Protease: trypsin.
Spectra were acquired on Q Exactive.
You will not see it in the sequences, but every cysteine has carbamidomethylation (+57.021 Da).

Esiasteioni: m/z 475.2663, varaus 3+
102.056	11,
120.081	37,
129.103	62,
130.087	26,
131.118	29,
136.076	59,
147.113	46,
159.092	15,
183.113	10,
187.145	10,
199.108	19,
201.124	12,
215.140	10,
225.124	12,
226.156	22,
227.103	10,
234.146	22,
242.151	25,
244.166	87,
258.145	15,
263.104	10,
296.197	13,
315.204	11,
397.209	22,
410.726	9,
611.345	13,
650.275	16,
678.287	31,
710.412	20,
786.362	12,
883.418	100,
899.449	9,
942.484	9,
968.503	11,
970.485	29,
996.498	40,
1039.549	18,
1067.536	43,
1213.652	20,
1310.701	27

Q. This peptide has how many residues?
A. 12 residues.

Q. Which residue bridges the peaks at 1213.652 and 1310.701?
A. The distance between the peaks is 97.049, which fits the residue mass of proline (P), 97.053.

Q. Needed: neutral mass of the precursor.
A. Neutral mass = 3 × (m/z − 1.00728) = 1422.777 Da.

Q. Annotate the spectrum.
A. y2 (244.166), y1-H2O (129.103), y1 (147.113), b8 (996.498), y11 (1310.701), y1-NH3 (130.087), y2-H2O (226.156), y10 (1213.652), a8 (968.503), imm E (102.056), y3 (315.204)

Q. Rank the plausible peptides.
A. LPEEIREEIAPK - 0.99

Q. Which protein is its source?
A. ATP-dependent protease ATPase subunit HslU (hslU, A0A0B7GV17, Treponema phagedenis), residues 58 to 69.

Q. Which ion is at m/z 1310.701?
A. m/z: 1310.701 | Ion: y11 | Description: the last 11 residues (PEEIREEIAPK), charge 1+

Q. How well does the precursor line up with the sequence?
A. The calculated value is m/z 475.2646, and the resulting error is +3.7 ppm.

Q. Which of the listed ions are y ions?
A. y1, y2, y3, y10 and y11.